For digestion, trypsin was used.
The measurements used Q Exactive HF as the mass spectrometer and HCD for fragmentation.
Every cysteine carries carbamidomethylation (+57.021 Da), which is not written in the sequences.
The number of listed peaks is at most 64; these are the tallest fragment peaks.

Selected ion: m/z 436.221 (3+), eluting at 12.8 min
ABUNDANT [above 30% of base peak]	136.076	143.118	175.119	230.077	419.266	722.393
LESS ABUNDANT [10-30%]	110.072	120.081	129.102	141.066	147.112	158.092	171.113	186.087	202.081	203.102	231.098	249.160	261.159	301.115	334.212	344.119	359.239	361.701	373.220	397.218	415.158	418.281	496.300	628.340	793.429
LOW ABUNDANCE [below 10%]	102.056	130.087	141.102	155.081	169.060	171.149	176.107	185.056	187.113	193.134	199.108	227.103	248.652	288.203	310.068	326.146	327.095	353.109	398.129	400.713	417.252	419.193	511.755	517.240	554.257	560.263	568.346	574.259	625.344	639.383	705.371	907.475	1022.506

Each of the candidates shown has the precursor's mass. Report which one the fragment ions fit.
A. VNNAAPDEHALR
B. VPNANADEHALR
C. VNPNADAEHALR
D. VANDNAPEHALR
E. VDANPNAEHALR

(D)

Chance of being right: 99%
Identified fragments:
  102.056 Imm-E
  110.072 Imm-H
  143.118 a2
  158.092 y1-17
  171.113 b2
  175.119 y1
  186.087 AN internal
  199.108 PE-28 internal
  202.081 ND-28 internal
  227.103 PE internal
  230.077 ND internal
  248.652 y4^2
  288.203 y2
  301.115 AND internal
  344.119 NDN internal
  359.239 y3
  361.701 y6^2
  397.218 y7^2
  415.158 ANDN internal
  496.300 y4
  511.755 y9^2
  560.263 y10-17^2
  625.344 y5
  705.371 y6-17
  722.393 y6
  793.429 y7
  907.475 y8
  1022.506 y9